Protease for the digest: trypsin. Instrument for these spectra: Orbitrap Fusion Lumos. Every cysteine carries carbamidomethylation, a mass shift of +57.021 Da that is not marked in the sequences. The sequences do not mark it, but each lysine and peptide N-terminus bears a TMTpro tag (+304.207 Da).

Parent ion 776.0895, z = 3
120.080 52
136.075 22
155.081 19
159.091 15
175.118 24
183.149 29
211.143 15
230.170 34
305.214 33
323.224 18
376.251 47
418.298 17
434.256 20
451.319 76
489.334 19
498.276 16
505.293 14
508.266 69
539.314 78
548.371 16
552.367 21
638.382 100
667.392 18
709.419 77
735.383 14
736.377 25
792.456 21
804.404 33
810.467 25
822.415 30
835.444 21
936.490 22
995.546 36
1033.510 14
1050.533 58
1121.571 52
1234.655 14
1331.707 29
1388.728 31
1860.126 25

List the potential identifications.
AYVATQGPLANTVIDFWR
Probability correct: 99%

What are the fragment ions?
| m/z | ion |
|---|---|
| 120.080 | Imm-F |
| 136.075 | Imm-Y |
| 155.081 | GP internal |
| 159.091 | Imm-W |
| 175.118 | y1 |
| 183.149 | PL-CO internal |
| 211.143 | PL internal |
| 305.214 | tag ion |
| 376.251 | b1 |
| 508.266 | y3 |
| 539.314 | b2 |
| 638.382 | b3 |
| 709.419 | b4 |
| 736.377 | y5 |
| 792.456 | b5-H2O |
| 810.467 | b5 |
| 835.444 | y6 |
| 936.490 | y7 |
| 995.546 | b7 |
| 1033.510 | y8-NH3 |
| 1050.533 | y8 |
| 1121.571 | y9 |
| 1234.655 | y10 |
| 1331.707 | y11 |
| 1388.728 | y12 |

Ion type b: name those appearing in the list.
b1, b2, b3, b4, b5 and b7.

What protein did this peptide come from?
Tyrosine-protein phosphatase non-receptor type 12 (Ptpn12, P35831), residues 102 to 119.